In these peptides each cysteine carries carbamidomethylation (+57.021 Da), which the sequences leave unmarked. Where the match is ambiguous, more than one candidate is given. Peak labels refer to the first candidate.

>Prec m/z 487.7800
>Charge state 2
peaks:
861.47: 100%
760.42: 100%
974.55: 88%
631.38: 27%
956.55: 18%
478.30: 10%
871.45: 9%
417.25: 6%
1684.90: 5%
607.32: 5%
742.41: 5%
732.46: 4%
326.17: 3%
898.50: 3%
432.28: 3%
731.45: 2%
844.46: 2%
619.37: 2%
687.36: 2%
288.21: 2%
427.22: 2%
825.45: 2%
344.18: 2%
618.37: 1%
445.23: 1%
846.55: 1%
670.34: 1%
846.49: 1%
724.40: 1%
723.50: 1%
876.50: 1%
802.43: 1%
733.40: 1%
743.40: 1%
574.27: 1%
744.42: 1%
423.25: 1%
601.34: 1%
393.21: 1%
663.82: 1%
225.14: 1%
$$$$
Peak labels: y2 288.21 | b3 344.18 | y3 417.25 | int. TEK(hib) 445.23 | int. TEK(hib)E 574.27 | y4 631.38 | b5 687.36 | y5-H2O 742.41 | y5-NH3 743.40 | y5 760.42 | y6 861.47 | precursor 974.55
Likeliest peptide: ITEK(hib)EIR [0.45] or LTEK(hib)ELR [0.45]
Precursor neutral mass: 973.545 Da

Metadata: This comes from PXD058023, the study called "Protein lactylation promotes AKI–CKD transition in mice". Organism of origin: Mus musculus. Sample conditions: material: kidney. The proteins were cleaved with trypsin. Tandem mass spectra were obtained on timsTOF Pro. Fragment m/z values are singly charged equivalents where a charge could be assigned, and as recorded otherwise.